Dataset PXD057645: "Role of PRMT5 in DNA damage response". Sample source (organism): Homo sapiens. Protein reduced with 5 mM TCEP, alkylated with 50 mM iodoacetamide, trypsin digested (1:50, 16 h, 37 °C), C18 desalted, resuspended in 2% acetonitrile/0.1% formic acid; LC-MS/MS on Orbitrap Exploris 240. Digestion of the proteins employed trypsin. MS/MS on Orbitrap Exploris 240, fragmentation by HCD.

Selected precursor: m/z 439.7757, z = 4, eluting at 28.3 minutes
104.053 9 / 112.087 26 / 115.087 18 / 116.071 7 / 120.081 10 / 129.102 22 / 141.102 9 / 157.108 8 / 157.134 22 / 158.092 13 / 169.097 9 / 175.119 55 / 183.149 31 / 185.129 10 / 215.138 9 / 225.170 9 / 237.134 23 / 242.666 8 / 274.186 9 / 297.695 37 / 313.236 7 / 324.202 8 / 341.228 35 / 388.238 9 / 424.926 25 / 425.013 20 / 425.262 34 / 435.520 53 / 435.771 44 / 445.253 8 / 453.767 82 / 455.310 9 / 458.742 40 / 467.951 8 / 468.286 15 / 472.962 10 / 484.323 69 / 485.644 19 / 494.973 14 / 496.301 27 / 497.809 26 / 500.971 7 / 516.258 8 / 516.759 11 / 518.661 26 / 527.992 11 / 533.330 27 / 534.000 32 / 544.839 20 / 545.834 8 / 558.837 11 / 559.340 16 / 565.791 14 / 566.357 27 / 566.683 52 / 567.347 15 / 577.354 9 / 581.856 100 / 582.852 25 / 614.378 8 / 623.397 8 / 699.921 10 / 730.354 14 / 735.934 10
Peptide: RIAPRPASGPIRPIVR 99%
Modifications: none | Calculated mass: 1755.0744 Da | Precursor error: -0.4 ppm | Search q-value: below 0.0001 | Species: Homo sapiens | Neutral mass: 1755.074 Da
Fragment assignments:
mz,ion
112.087,imm(R-NH3)
141.102,int. AP-CO
157.108,y1-H2O
157.134,int. IA-CO
158.092,y1-NH3
169.097,int. AP
175.119,y1
185.129,int. IA
242.666,y4 2+
274.186,y2
297.695,b5 2+
313.236,a3
324.202,b3-NH3
341.228,b3
388.238,y11 3+
424.926,b12 3+
425.262,b8 2+
435.520,parent-NH3 4+
435.771,parent-NH3 4+ isotope
445.253,b9-NH3 2+
453.767,b9 2+
484.323,y4
494.973,b14 3+
496.301,y14 3+
497.809,y9 2+
527.992,b15 3+
533.330,y10 2+
534.000,y15 3+
558.837,b11 2+
577.354,b5-NH3
581.856,y11 2+
623.397,y5-NH3
699.921,y13-NH3 2+